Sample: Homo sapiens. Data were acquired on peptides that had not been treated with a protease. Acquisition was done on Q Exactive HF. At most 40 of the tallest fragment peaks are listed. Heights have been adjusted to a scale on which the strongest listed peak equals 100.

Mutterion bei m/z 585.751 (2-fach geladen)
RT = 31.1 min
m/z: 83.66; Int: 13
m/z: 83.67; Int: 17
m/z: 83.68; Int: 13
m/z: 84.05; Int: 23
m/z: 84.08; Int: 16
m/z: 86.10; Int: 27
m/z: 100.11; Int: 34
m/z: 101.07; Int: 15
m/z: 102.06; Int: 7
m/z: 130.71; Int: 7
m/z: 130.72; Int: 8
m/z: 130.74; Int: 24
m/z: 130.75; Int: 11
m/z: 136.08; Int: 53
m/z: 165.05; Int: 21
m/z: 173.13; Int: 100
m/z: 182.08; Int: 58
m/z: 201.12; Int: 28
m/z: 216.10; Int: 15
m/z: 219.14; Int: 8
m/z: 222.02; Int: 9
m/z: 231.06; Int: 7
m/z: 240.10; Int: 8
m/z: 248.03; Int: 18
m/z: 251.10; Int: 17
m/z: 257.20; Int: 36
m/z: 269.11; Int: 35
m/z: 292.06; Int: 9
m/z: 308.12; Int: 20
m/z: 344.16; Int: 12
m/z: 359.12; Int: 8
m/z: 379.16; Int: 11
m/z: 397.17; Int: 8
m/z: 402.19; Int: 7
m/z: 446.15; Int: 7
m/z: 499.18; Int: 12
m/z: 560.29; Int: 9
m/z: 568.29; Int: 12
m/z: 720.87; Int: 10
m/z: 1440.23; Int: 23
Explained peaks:
a2 173.13
y1 182.08
Imm-Y 136.08
y2 269.11
b2 201.12
Imm-L/I 86.10
Imm-Q-NH3 84.05
y2-H2O 251.10
Imm-Q 101.07
int QS 216.10
int QSQ 344.16
y3-H2O 379.16
int DDQ 359.12
y3 397.17
int DD 231.06
int DDQS 446.15
First choice: SIDDQSQQSY (prob. 90%)
PTMs: none
Formula: C47H71N13O22
Explained intensity: 55%
Protein match: Protein YIPF5 (YIPF5, Q969M3)
Species: Homo sapiens